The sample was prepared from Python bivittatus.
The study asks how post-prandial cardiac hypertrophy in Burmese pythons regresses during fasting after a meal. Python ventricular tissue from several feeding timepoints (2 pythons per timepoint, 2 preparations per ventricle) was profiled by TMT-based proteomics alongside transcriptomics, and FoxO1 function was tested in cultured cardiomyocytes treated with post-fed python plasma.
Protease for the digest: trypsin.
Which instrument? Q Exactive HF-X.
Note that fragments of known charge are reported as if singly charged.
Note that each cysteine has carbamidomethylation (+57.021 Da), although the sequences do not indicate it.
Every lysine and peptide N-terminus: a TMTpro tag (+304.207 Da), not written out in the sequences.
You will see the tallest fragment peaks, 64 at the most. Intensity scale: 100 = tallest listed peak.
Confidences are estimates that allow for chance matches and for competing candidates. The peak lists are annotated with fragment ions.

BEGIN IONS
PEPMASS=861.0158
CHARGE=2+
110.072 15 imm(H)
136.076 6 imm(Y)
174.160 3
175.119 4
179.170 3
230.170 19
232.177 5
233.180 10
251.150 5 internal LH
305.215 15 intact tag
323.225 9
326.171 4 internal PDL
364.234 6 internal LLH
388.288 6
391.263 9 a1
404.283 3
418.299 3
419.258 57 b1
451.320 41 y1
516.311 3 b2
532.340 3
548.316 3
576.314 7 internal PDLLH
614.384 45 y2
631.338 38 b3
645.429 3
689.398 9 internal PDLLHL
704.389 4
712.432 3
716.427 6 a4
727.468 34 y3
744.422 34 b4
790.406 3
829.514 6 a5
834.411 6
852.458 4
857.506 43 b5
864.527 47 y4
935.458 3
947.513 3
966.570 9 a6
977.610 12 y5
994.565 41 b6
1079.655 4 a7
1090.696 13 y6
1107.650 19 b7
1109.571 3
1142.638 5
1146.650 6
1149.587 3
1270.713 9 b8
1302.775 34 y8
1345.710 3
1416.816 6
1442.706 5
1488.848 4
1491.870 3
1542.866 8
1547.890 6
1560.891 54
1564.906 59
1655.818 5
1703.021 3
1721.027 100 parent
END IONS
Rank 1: NPDLLHLYK
Est. probability: 99%
Runners-up: none found
Modified residues: only the fixed ones
Calculated monoisotopic mass: 1720.0169 Da
Precursor error: +0.1 ppm
Cleavages seen: 8 of 8
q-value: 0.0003
Species: Python bivittatus
Stretches of unproven order: none